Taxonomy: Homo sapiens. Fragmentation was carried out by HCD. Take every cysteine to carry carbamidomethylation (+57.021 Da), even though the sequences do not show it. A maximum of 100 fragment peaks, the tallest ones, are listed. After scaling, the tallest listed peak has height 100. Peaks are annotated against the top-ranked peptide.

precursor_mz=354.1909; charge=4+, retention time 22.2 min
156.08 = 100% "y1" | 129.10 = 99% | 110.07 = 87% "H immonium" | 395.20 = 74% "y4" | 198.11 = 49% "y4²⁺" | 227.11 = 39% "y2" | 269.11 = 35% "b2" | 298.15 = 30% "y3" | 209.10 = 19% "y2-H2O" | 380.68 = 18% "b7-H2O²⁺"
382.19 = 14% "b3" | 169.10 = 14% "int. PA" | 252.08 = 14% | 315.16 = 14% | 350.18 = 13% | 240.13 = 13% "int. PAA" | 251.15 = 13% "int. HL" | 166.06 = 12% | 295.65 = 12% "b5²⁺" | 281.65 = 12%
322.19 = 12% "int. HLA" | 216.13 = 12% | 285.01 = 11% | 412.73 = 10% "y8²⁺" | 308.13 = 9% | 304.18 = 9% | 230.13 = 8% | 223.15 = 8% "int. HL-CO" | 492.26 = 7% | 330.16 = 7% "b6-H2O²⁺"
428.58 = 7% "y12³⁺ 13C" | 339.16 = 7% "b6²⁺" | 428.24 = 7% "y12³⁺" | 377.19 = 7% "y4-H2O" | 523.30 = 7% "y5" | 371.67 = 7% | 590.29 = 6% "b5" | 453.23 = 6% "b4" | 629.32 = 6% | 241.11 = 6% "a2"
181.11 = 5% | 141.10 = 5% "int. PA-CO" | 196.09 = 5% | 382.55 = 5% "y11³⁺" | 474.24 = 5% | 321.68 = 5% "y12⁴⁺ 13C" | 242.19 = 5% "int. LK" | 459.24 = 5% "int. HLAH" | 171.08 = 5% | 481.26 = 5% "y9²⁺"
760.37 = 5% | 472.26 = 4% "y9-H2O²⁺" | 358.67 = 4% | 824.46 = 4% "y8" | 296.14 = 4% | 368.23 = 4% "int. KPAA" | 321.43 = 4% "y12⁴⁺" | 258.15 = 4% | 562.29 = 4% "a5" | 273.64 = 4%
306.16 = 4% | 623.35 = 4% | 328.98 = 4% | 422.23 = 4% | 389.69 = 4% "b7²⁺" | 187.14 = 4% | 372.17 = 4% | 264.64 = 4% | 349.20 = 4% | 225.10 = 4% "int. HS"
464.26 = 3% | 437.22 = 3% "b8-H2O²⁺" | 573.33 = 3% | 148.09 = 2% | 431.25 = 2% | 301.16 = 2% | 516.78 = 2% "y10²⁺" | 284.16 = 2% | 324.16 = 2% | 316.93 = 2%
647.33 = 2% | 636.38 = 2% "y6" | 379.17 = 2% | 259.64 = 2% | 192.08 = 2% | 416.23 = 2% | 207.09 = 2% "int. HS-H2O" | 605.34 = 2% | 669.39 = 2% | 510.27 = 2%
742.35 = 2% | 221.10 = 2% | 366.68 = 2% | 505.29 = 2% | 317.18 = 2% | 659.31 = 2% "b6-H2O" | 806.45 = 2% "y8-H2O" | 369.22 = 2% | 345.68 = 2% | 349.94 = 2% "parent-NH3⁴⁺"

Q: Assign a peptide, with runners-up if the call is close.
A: MHLAHSTLKPAAH (0.99)